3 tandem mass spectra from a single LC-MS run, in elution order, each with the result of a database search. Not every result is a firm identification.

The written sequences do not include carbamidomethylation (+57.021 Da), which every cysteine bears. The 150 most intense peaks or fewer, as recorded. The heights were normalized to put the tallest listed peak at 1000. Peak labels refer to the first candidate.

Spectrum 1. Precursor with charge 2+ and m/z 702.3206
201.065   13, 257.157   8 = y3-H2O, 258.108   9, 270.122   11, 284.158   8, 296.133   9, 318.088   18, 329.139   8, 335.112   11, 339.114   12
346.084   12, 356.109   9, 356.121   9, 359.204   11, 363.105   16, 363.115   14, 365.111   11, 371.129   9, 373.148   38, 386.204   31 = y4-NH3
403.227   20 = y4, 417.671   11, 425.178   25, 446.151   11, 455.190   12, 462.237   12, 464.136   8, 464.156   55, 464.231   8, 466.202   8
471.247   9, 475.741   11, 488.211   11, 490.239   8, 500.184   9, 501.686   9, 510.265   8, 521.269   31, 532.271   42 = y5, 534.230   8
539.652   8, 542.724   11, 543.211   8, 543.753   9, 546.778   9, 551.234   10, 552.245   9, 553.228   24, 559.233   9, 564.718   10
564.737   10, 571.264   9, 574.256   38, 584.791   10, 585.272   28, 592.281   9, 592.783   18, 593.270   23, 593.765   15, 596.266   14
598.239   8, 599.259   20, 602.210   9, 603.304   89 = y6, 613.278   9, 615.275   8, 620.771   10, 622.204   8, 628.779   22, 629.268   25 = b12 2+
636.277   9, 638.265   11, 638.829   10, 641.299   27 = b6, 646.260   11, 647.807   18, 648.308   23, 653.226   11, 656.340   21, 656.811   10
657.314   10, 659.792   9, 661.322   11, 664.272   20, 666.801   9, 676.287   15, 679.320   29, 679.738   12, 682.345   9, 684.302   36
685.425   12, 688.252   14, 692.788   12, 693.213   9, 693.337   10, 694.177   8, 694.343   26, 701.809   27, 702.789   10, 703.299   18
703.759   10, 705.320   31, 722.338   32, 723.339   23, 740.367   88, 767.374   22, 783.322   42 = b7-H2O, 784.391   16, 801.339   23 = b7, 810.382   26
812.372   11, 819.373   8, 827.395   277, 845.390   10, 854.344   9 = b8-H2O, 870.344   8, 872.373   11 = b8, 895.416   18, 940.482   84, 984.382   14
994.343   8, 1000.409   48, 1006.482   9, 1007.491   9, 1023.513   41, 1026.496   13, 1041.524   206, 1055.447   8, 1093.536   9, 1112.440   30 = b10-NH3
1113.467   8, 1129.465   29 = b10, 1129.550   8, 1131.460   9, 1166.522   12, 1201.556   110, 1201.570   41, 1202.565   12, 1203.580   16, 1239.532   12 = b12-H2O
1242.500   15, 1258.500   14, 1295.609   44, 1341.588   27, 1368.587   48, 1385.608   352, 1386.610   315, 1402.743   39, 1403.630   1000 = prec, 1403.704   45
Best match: TALM[Oxidation]HACAEQAGK
Estimated confidence: 60%
Not ruled out: something unlisted, probability 40%
Observed mass: 1402.627 Da

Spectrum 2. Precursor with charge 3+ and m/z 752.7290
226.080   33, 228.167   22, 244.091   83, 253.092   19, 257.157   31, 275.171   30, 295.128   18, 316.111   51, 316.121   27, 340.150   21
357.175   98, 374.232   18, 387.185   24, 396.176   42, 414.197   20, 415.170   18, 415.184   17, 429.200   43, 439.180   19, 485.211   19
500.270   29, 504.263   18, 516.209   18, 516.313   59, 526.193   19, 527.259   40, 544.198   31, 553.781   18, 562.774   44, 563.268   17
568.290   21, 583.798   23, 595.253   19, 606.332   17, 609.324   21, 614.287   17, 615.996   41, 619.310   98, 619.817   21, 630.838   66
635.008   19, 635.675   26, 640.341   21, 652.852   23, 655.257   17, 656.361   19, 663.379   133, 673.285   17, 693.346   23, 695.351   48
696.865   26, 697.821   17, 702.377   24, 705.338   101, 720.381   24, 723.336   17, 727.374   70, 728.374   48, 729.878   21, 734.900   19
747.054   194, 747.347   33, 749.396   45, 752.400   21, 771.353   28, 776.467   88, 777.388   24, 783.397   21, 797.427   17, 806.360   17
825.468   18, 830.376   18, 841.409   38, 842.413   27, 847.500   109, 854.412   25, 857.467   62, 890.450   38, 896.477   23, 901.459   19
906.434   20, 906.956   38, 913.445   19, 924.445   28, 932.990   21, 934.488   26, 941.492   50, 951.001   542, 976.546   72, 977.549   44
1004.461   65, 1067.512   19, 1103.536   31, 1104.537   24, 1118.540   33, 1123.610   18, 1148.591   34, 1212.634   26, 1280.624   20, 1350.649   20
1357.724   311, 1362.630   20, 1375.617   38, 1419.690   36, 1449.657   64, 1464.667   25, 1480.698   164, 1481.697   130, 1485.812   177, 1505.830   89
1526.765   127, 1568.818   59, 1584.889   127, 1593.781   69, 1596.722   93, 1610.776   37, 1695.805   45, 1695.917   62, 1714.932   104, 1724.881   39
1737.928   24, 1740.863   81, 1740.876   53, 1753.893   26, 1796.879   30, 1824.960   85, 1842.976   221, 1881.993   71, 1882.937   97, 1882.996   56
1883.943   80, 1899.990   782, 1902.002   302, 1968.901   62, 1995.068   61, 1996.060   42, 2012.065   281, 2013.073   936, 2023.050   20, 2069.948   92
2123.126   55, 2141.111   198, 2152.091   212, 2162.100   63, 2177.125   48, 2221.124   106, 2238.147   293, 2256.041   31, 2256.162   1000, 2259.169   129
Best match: no confident match
Observed mass: 2255.165 Da

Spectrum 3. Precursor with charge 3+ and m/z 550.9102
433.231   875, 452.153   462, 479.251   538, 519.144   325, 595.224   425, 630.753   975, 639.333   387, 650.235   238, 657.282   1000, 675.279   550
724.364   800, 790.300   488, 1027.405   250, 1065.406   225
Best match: no reliable match
Observed mass: 1649.709 Da

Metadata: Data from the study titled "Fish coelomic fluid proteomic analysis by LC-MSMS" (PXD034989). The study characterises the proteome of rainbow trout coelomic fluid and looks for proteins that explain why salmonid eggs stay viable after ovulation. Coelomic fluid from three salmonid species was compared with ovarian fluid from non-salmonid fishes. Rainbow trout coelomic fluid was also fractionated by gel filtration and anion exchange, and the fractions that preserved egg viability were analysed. Enzyme: trypsin. The spectra were recorded on timsTOF Pro.